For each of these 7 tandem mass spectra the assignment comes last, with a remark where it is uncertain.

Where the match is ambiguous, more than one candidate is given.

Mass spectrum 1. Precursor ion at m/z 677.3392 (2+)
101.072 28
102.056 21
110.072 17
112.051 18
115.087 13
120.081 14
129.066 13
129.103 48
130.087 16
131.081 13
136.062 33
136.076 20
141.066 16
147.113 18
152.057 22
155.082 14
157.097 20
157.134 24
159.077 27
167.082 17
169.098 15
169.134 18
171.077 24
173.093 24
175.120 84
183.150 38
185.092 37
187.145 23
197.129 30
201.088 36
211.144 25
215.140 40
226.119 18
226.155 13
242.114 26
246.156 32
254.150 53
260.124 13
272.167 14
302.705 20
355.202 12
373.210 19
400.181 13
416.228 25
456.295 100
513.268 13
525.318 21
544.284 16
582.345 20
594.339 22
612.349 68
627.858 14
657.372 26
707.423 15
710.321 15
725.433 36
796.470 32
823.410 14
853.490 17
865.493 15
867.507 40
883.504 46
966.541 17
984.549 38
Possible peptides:
#1 GTITSAISS[Phospho]PIAR (prob. 95%)
Chemical formula: C54H97N16O22P
Precursor mass error: -4.6 ppm
Fragment annotation:
101.072 28 ?
102.056 21 ?
110.072 17 ?
112.051 18 ?
115.087 13 ?
120.081 14 ?
129.066 13 ?
129.103 48 ?
130.087 16 ?
131.081 13 a2
136.062 33 ?
136.076 20 ?
141.066 16 b2-H2O
147.113 18 ?
152.057 22 ?
155.082 14 ?
157.097 20 ?
157.134 24 ?
159.077 27 b2
167.082 17 ?
169.098 15 ?
169.134 18 ?
171.077 24 ?
173.093 24 ?
175.120 84 y1
183.150 38 ?
185.092 37 ?
187.145 23 ?
197.129 30 ?
201.088 36 ?
211.144 25 ?
215.140 40 ?
226.119 18 ?
226.155 13 ?
242.114 26 int(TSA-H2O)
246.156 32 y2
254.150 53 b3-H2O
260.124 13 int(TSA)
272.167 14 ?
302.705 20 ?
355.202 12 b4-H2O
373.210 19 b4
400.181 13 ?
416.228 25 ?
456.295 100 y4
513.268 13 b6-H2O
525.318 21 y5-H3PO4
544.284 16 ?
582.345 20 ?
594.339 22 ?
612.349 68 y6-H3PO4
627.858 14 ?
657.372 26 ?
707.423 15 ?
710.321 15 y6
725.433 36 y7-H3PO4
796.470 32 y8-H3PO4
823.410 14 y7
853.490 17 ?
865.493 15 ?
867.507 40 ?
883.504 46 y9-H3PO4
966.541 17 ?
984.549 38 y10-H3PO4

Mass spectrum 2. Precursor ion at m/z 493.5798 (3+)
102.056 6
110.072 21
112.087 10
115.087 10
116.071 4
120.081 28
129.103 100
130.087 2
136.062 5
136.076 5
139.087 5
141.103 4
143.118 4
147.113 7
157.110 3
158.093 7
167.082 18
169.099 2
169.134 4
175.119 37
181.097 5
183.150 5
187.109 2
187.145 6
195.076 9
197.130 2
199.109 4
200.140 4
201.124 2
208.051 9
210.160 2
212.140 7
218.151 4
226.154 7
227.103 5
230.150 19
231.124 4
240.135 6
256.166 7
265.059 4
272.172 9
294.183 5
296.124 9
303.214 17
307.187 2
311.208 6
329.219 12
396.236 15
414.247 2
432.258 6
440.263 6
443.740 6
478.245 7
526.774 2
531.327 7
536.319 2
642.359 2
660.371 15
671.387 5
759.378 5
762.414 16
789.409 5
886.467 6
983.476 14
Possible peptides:
#1 TKVPS[Phospho]PEEVEKR (prob. 99%)
Chemical formula: C60H104N17O24P
Precursor mass error: -0.1 ppm
Fragment annotation:
102.056 6 E immonium
110.072 21 ?
112.087 10 R-NH3 immonium
115.087 10 ?
116.071 4 ?
120.081 28 ?
129.103 100 ?
130.087 2 ?
136.062 5 ?
136.076 5 ?
139.087 5 ?
141.103 4 ?
143.118 4 ?
147.113 7 ?
157.110 3 y1-H2O
158.093 7 y1-NH3
167.082 18 ?
169.099 2 ?
169.134 4 ?
175.119 37 y1
181.097 5 ?
183.150 5 ?
187.109 2 ?
187.145 6 ?
195.076 9 ?
197.130 2 ?
199.109 4 ?
200.140 4 ?
201.124 2 ?
208.051 9 ?
210.160 2 ?
212.140 7 b2-H2O
218.151 4 ?
226.154 7 ?
227.103 5 ?
230.150 19 b2
231.124 4 ?
240.135 6 ?
256.166 7 ?
265.059 4 ?
272.172 9 ?
294.183 5 ?
296.124 9 ?
303.214 17 y2
307.187 2 ?
311.208 6 b3-H2O
329.219 12 b3
396.236 15 ?
414.247 2 y3-H2O
432.258 6 y3
440.263 6 ?
443.740 6 y7 2+
478.245 7 y8-H3PO4 2+
526.774 2 y9-H3PO4 2+
531.327 7 y4
536.319 2 ?
642.359 2 y5-H2O
660.371 15 y5
671.387 5 ?
759.378 5 ?
762.414 16 ?
789.409 5 y6
886.467 6 y7
983.476 14 ?

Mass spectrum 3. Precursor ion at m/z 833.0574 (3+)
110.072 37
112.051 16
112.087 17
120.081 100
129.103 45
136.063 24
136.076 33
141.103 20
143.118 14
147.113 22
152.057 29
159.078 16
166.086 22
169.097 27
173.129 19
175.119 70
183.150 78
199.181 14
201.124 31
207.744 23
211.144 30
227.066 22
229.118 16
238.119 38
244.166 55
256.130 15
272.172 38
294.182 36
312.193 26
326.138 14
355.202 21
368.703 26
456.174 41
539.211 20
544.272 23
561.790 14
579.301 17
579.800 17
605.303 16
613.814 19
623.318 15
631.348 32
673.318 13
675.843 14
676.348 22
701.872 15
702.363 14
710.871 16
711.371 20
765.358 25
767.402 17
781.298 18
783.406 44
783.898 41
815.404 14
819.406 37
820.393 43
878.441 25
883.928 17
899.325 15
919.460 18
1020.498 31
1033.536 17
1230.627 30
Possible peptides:
#1 VY[Phospho]TPAGDDPASIPITVFEGDQPK (prob. 65%)
#2 VYT[Phospho]PAGDDPASIPITVFEGDQPK (prob. 20%)
#3 VYTPAGDDPAS[Phospho]IPITVFEGDQPK (prob. 5%)
These differ only in where the modification sits.
Fragment annotation (top candidate):
110.072 37 ?
112.051 16 ?
112.087 17 ?
120.081 100 F immonium
129.103 45 y1-H2O
136.063 24 ?
136.076 33 Y immonium
141.103 20 ?
143.118 14 ?
147.113 22 y1
152.057 29 ?
159.078 16 ?
166.086 22 ?
169.097 27 ?
173.129 19 ?
175.119 70 ?
183.150 78 ?
199.181 14 ?
201.124 31 ?
207.744 23 ?
211.144 30 ?
227.066 22 ?
229.118 16 ?
238.119 38 int(PAS-H2O)
244.166 55 y2
256.130 15 int(PAS)
272.172 38 ?
294.182 36 int(PIT-H2O)
312.193 26 int(PIT)
326.138 14 ?
355.202 21 y3-NH3
368.703 26 ?
456.174 41 int(PAGDD)
539.211 20 ?
544.272 23 y5
561.790 14 ?
579.301 17 ?
579.800 17 ?
605.303 16 ?
613.814 19 ?
623.318 15 ?
631.348 32 ?
673.318 13 y6
675.843 14 ?
676.348 22 ?
701.872 15 ?
702.363 14 ?
710.871 16 ?
711.371 20 ?
765.358 25 ?
767.402 17 ?
781.298 18 ?
783.406 44 ?
783.898 41 ?
815.404 14 ?
819.406 37 ?
820.393 43 y7
878.441 25 ?
883.928 17 ?
899.325 15 b8
919.460 18 y8
1020.498 31 y9
1033.536 17 ?
1230.627 30 y11

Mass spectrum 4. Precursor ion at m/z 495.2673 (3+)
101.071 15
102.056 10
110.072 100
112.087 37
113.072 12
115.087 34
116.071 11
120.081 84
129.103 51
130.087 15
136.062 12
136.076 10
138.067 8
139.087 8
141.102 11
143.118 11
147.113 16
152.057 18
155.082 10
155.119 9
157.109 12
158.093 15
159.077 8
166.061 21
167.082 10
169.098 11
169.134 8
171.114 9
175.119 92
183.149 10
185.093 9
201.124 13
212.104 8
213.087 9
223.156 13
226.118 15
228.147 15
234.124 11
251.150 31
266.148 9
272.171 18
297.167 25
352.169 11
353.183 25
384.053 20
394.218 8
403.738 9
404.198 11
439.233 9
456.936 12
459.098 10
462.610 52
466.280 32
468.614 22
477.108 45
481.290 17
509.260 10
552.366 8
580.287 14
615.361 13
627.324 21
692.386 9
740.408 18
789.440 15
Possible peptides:
#1 RAS[Phospho]LAVPSRPPPR (prob. 98%)
Chemical formula: C61H107N22O19P
Precursor mass error: -1.3 ppm
Fragment annotation:
101.071 15 ?
102.056 10 ?
110.072 100 ?
112.087 37 R-NH3 immonium
113.072 12 ?
115.087 34 ?
116.071 11 ?
120.081 84 ?
129.103 51 ?
130.087 15 ?
136.062 12 ?
136.076 10 ?
138.067 8 ?
139.087 8 ?
141.102 11 ?
143.118 11 ?
147.113 16 ?
152.057 18 ?
155.082 10 ?
155.119 9 ?
157.109 12 y1-H2O
158.093 15 y1-NH3
159.077 8 ?
166.061 21 ?
167.082 10 ?
169.098 11 ?
169.134 8 ?
171.114 9 ?
175.119 92 y1
183.149 10 ?
185.093 9 ?
201.124 13 ?
212.104 8 ?
213.087 9 ?
223.156 13 ?
226.118 15 ?
228.147 15 b2
234.124 11 ?
251.150 31 ?
266.148 9 ?
272.171 18 y2
297.167 25 b3-H3PO4
352.169 11 ?
353.183 25 ?
384.053 20 ?
394.218 8 ?
403.738 9 y7 2+
404.198 11 ?
439.233 9 ?
456.936 12 ?
459.098 10 ?
462.610 52 precursor-H3PO4 3+
466.280 32 y4
468.614 22 ?
477.108 45 ?
481.290 17 b5-H3PO4
509.260 10 ?
552.366 8 ?
580.287 14 ?
615.361 13 y12-H3PO4 2+
627.324 21 ?
692.386 9 y6-NH3
740.408 18 ?
789.440 15 y7-NH3

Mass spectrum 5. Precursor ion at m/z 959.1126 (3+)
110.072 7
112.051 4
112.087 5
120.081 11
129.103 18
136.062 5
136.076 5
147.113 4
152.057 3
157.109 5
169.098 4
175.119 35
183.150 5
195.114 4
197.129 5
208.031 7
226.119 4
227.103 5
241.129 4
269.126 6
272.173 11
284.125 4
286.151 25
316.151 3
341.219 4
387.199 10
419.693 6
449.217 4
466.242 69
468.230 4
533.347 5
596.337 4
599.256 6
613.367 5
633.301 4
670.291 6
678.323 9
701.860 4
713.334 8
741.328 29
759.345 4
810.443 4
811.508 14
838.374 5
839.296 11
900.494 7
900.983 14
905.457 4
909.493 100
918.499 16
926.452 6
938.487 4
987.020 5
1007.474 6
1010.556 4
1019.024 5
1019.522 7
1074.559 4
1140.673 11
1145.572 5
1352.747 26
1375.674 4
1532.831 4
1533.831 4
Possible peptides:
#1 DSGRGGS[Phospho]AAPPPLKEGEDSLQIM[Oxidation]VPDR (prob. 55%)
#2 DS[Phospho]GRGGSAAPPPLKEGEDSLQIM[Oxidation]VPDR (prob. 35%)
These differ only in where the modification sits.
Fragment annotation (top candidate):
110.072 7 ?
112.051 4 ?
112.087 5 R-NH3 immonium
120.081 11 ?
129.103 18 ?
136.062 5 ?
136.076 5 ?
147.113 4 ?
152.057 3 ?
157.109 5 y1-H2O
169.098 4 ?
175.119 35 y1
183.150 5 ?
195.114 4 ?
197.129 5 ?
208.031 7 ?
226.119 4 ?
227.103 5 ?
241.129 4 ?
269.126 6 ?
272.173 11 ?
284.125 4 ?
286.151 25 ?
316.151 3 int(DSL)
341.219 4 ?
387.199 10 y3
419.693 6 b10-H3PO4 2+
449.217 4 ?
466.242 69 ?
468.230 4 ?
533.347 5 int(PPPLK)
596.337 4 ?
599.256 6 b7-H3PO4
613.367 5 ?
633.301 4 y5
670.291 6 b8-H3PO4
678.323 9 ?
701.860 4 b15-H3PO4 2+
713.334 8 ?
741.328 29 b9-H3PO4
759.345 4 ?
810.443 4 y7-CH4SO
811.508 14 ?
838.374 5 b10-H3PO4
839.296 11 b9
900.494 7 ?
900.983 14 ?
905.457 4 ?
909.493 100 ?
918.499 16 ?
926.452 6 precursor-H3PO4 3+
938.487 4 ?
987.020 5 y18-CH4SO 2+
1007.474 6 ?
1010.556 4 ?
1019.024 5 y18 2+
1019.522 7 y18 2+ isotope
1074.559 4 y9
1140.673 11 ?
1145.572 5 b13-H3PO4
1352.747 26 ?
1375.674 4 y12
1532.831 4 ?
1533.831 4 ?

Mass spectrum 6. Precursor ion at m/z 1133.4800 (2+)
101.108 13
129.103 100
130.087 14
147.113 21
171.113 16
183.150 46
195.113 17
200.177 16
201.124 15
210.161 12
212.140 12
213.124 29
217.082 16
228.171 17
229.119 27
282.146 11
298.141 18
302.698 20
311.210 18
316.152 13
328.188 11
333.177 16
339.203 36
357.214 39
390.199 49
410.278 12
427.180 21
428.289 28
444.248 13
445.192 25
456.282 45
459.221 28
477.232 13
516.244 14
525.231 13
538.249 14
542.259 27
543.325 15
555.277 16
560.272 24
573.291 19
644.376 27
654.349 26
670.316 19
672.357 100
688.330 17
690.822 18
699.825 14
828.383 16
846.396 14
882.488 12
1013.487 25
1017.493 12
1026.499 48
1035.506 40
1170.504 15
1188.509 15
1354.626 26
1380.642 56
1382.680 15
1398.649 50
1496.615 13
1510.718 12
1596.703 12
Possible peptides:
#1 KVEVSEPLS[Phospho]GSESAGAT[Phospho]SGGEK (prob. 30%)
#2 KVEVSEPLSGS[Phospho]ESAGAT[Phospho]SGGEK (prob. 25%)
#3 KVEVSEPLS[Phospho]GSESAGATS[Phospho]GGEK (prob. 20%)
#4 KVEVSEPLSGS[Phospho]ESAGATS[Phospho]GGEK (prob. 15%)
These differ only in where the modification sits.
Fragment annotation (top candidate):
101.108 13 a1
129.103 100 y1-H2O
130.087 14 y1-NH3
147.113 21 y1
171.113 16 ?
183.150 46 ?
195.113 17 ?
200.177 16 a2
201.124 15 ?
210.161 12 b2-H2O
212.140 12 ?
213.124 29 ?
217.082 16 ?
228.171 17 b2
229.119 27 ?
282.146 11 ?
298.141 18 ?
302.698 20 ?
311.210 18 ?
316.152 13 y3-NH3
328.188 11 int(VEV)
333.177 16 y3
339.203 36 b3-H2O
357.214 39 b3
390.199 49 y4
410.278 12 ?
427.180 21 ?
428.289 28 a4
444.248 13 ?
445.192 25 int(EVSE)
456.282 45 b4
459.221 28 y5-H2O
477.232 13 y5
516.244 14 ?
525.231 13 ?
538.249 14 ?
542.259 27 ?
543.325 15 ?
555.277 16 ?
560.272 24 y6-H3PO4
573.291 19 ?
644.376 27 ?
654.349 26 b6-H2O
670.316 19 ?
672.357 100 b6
688.330 17 y8-H3PO4
690.822 18 ?
699.825 14 ?
828.383 16 ?
846.396 14 y10-H3PO4
882.488 12 b8
1013.487 25 ?
1017.493 12 ?
1026.499 48 ?
1035.506 40 ?
1170.504 15 ?
1188.509 15 ?
1354.626 26 ?
1380.642 56 ?
1382.680 15 b14-H3PO4
1398.649 50 ?
1496.615 13 ?
1510.718 12 ?
1596.703 12 ?

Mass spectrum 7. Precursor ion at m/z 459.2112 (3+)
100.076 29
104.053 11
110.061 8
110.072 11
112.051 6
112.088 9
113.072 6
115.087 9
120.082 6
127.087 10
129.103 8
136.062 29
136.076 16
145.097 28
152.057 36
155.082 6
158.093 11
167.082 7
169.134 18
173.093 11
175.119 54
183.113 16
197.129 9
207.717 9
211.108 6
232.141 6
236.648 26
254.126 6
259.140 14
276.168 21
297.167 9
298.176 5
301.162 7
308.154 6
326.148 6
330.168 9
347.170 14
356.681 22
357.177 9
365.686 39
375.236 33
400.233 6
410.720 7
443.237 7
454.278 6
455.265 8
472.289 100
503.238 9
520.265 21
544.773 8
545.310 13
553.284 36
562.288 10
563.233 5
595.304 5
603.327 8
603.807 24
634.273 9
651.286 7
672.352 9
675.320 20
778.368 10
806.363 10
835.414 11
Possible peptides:
#1 ATNRYS[Phospho]MPVTR (prob. 99%)
Chemical formula: C54H91N18O20PS
Precursor mass error: +0.2 ppm
Fragment annotation:
100.076 29 ?
104.053 11 M immonium
110.061 8 ?
110.072 11 ?
112.051 6 ?
112.088 9 R-NH3 immonium
113.072 6 ?
115.087 9 ?
120.082 6 ?
127.087 10 ?
129.103 8 ?
136.062 29 ?
136.076 16 Y immonium
145.097 28 a2
152.057 36 ?
155.082 6 b2-H2O
158.093 11 y1-NH3
167.082 7 ?
169.134 18 int(PV-CO)
173.093 11 b2
175.119 54 y1
183.113 16 ?
197.129 9 int(PV)
207.717 9 ?
211.108 6 ?
232.141 6 ?
236.648 26 y4 2+
254.126 6 ?
259.140 14 a3
276.168 21 y2
297.167 9 ?
298.176 5 int(PVT)
301.162 7 ?
308.154 6 ?
326.148 6 ?
330.168 9 ?
347.170 14 ?
356.681 22 ?
357.177 9 ?
365.686 39 ?
375.236 33 y3
400.233 6 ?
410.720 7 ?
443.237 7 b4
454.278 6 y4-H2O
455.265 8 y4-NH3
472.289 100 y4
503.238 9 ?
520.265 21 ?
544.773 8 ?
545.310 13 ?
553.284 36 y9-H3PO4 2+
562.288 10 ?
563.233 5 ?
595.304 5 ?
603.327 8 y5
603.807 24 y10-H3PO4 2+
634.273 9 ?
651.286 7 ?
672.352 9 y6-H3PO4
675.320 20 b6-H3PO4
778.368 10 ?
806.363 10 b7-H3PO4
835.414 11 y7-H3PO4

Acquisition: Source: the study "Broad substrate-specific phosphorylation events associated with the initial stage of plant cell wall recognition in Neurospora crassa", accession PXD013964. The biological source of the sample is Neurospora crassa. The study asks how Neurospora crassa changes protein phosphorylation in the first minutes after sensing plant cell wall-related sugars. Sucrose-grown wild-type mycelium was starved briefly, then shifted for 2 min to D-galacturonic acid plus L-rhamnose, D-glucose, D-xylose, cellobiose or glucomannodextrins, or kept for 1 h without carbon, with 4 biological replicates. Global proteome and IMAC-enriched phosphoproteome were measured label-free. The enzyme used for digestion was trypsin. Mass spectrometer: Q Exactive.